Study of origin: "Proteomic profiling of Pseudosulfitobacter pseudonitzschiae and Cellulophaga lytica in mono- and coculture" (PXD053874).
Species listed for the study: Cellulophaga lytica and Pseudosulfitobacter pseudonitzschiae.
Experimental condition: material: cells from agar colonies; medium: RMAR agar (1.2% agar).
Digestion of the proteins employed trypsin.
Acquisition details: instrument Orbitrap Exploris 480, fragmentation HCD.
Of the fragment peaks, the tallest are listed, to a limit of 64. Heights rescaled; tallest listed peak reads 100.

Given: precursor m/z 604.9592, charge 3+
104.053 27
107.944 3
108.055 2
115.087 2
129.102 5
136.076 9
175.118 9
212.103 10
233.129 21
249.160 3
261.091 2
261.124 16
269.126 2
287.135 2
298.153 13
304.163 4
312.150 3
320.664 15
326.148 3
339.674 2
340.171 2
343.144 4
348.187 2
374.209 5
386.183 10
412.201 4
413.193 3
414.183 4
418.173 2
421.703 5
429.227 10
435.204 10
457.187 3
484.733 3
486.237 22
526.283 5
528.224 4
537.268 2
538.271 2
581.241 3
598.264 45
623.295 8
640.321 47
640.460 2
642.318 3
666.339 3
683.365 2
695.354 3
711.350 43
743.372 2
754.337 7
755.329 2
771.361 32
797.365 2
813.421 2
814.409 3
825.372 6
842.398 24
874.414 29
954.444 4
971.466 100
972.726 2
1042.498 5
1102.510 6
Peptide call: KWNPNMAPYIYMER
Confidence: 99%
Mods: none
Calculated monoisotopic mass: 1811.8487 Da
Error: +3.9 ppm
Matched intensity: 92%
Cleavages seen: 11 of 13
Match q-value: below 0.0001
Taxon: Cellulophaga lytica
Observed mass: 1811.856 Da
Order taken from the database: K1-N3
Fragment assignments:
immonium M: 104.053
immonium Y: 136.076
y1: 175.118
int(NP): 212.103
int(PY-CO): 233.129
int(ME): 261.091
int(PY): 261.124
y2-NH3: 287.135
b2-NH3: 298.153
y2: 304.163
b5-NH3²⁺: 312.150
b5²⁺: 320.664
int(NPN): 326.148
int(PNM): 343.144
int(PYI): 374.209
b6²⁺: 386.183
b3-NH3: 412.201
b7-NH3²⁺: 413.193
int(PNMA): 414.183
y3-NH3: 418.173
b7²⁺: 421.703
b3: 429.227
y3: 435.204
int(NPNM): 457.187
y7²⁺: 486.237
b4: 526.283
int(PYIY): 537.268
y4-NH3: 581.241
y4: 598.264
b5-NH3: 623.295
b5: 640.321
y5: 711.350
b6-NH3: 754.337
b6: 771.361
b7-NH3: 825.372
b7: 842.398
y6: 874.414
y7-NH3: 954.444
y7: 971.466
y8: 1042.498
b9: 1102.510